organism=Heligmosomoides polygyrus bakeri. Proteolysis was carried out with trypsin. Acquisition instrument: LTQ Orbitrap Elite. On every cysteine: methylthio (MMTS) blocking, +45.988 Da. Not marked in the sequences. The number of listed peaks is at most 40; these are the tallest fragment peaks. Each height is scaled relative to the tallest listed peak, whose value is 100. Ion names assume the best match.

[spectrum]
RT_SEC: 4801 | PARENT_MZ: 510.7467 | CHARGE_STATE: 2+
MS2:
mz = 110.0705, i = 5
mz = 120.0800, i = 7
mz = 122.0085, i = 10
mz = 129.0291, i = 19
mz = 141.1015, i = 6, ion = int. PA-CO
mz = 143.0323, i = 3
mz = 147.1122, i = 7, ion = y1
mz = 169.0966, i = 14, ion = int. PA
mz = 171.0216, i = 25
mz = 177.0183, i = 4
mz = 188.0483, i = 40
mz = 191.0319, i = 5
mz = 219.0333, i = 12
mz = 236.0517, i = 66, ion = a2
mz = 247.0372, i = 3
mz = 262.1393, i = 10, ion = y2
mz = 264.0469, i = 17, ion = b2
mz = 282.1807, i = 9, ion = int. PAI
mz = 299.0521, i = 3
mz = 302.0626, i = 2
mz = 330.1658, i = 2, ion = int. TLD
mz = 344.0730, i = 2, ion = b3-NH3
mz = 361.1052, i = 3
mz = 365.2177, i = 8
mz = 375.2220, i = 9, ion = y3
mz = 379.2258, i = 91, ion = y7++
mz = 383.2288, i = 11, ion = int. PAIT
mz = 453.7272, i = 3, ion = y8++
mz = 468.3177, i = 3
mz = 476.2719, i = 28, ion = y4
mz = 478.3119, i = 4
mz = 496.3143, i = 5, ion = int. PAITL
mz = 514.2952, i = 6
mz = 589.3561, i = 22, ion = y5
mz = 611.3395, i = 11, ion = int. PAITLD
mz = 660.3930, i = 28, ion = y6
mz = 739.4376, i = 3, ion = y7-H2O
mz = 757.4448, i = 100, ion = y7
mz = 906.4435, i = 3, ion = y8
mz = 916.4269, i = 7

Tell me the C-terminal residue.
K (lysine).

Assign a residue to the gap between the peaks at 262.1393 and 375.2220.
They sit 113.0827 apart, and that matches leucine or isoleucine (L/I) (residue mass 113.0841).

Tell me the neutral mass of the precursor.
Result 1019.479 Da; calc: (m/z − 1.00728) × 2.

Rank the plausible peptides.
NCPAITLDK, probability 0.99

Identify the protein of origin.
Sushi domain-containing protein (HPBE_LOCUS2544, A0A183F8Q1), residues 17 to 25.

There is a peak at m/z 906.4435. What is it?
m/z 906.4435: y8, the last 8 residues (CPAITLDK), charge 1+.